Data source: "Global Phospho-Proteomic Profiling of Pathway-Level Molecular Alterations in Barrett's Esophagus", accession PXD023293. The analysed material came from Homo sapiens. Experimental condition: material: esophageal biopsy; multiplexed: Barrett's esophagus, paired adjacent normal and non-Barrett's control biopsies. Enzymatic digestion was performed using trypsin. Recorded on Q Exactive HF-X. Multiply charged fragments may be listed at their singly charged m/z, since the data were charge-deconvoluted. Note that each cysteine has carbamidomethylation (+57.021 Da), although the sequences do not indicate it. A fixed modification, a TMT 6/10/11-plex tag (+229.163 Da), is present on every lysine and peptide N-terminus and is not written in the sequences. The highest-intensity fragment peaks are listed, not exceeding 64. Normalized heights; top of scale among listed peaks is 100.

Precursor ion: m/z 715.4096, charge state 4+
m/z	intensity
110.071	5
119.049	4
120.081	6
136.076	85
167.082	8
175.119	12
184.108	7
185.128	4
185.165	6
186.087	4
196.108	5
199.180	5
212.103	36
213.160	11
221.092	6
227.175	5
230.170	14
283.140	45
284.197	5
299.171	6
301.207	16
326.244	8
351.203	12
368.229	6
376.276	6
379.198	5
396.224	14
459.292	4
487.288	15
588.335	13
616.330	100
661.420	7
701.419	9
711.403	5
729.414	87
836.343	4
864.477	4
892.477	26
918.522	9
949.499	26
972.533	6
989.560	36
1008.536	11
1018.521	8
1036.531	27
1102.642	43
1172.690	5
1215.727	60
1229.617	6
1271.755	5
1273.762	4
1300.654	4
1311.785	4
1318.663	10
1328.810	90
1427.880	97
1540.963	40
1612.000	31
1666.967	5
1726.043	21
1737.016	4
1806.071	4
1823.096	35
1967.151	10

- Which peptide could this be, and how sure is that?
  AWELYGSPNALVLLIAQEKER
Match probability: 99%
Competing matches: nothing close

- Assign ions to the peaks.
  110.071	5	none
119.049	4	none
120.081	6	none
136.076	85	immonium Y
167.082	8	none
175.119	12	y(1)
184.108	7	PN-CO internal
185.128	4	AL internal
185.165	6	LV-CO internal
186.087	4	NA internal
196.108	5	none
199.180	5	LL-CO internal
212.103	36	PN internal
213.160	11	LV internal
221.092	6	YG internal
227.175	5	LL internal
230.170	14	cleaved tag
283.140	45	PNA internal
284.197	5	ALV internal
299.171	6	NAL internal
301.207	16	b(1)
326.244	8	LVL internal
351.203	12	none
368.229	6	none
376.276	6	none
379.198	5	none
396.224	14	PNAL internal
459.292	4	a(2)
487.288	15	b(2)
588.335	13	a(3)
616.330	100	b(3)
661.420	7	y(3)
701.419	9	a(4)
711.403	5	b(4)-H2O
729.414	87	b(4)
836.343	4	none
864.477	4	a(5)
892.477	26	b(5)
918.522	9	y(5)
949.499	26	b(6)
972.533	6	y(6)-NH3
989.560	36	y(6)
1008.536	11	a(7)
1018.521	8	b(7)-H2O
1036.531	27	b(7)
1102.642	43	y(7)
1172.690	5	none
1215.727	60	y(8)
1229.617	6	b(9)-H2O
1271.755	5	none
1273.762	4	none
1300.654	4	b(10)-H2O
1311.785	4	y(9)-NH3
1318.663	10	b(10)
1328.810	90	y(9)
1427.880	97	y(10)
1540.963	40	y(11)
1612.000	31	y(12)
1666.967	5	none
1726.043	21	y(13)
1737.016	4	none
1806.071	4	y(14)-NH3
1823.096	35	y(14)
1967.151	10	y(16)

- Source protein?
  Glutathione synthetase (GSS, P48637), residues 195 to 215.

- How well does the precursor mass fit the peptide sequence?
  The calculated m/z equals 715.4100; accordingly, the error equals -0.5 ppm.